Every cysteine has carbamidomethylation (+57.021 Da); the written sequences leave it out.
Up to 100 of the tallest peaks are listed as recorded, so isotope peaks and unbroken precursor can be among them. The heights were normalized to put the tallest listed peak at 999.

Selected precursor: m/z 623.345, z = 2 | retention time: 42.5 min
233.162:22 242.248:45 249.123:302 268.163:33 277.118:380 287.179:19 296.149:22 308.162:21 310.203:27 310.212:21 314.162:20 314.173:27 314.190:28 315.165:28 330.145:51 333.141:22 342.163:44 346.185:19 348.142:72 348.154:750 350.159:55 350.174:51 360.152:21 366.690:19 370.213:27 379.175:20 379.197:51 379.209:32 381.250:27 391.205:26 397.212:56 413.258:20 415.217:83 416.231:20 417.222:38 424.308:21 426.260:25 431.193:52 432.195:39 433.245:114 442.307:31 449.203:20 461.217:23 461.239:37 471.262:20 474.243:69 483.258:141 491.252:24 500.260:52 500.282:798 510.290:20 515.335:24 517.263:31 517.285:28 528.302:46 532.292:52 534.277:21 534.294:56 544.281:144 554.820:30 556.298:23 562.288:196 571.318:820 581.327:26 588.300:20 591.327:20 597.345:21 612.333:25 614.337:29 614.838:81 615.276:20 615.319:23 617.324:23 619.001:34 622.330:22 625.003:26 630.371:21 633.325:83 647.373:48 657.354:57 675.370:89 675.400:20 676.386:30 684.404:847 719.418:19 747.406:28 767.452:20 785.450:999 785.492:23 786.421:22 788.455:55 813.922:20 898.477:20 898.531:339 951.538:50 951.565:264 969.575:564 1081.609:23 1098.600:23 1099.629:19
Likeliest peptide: FEALTLAPIDR
Reliability: very strong
Other possibilities: none found
Explained intensity: 76% | Source protein: Xaa-pro aminopeptidase (CCNA_01593, A0A0H3C8H0) | Species: Caulobacter vibrioides | Neutral mass: 1244.675 Da | Residues the ladder does not order: F1-E2, P8-R11
Identified fragments: 785.450 y7, 684.404 y6, 571.318 y5, 500.282 y4, 348.154 b3, 969.575 y9, 277.118 b2, 898.531 y8, 249.123 a2, 951.565 y9-H2O, 562.288 b5, 544.281 b5-H2O, 483.258 y4-NH3, 433.245 a4, 675.370 b6, 415.217 EALT internal, 614.838 prec-NH3^2, 657.354 b6-H2O, 534.294 a5, 330.145 b3-H2O, 647.373 a6, 461.239 b4, 614.337 prec-H2O^2, 314.173 EAL internal

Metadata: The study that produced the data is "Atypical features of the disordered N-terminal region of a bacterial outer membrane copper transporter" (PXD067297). The sample derives from Caulobacter vibrioides NA1000. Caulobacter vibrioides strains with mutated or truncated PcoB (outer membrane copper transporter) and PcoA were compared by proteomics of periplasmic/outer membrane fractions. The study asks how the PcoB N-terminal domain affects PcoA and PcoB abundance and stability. Enzyme used for proteolysis: trypsin. The instrument was timsTOF Pro.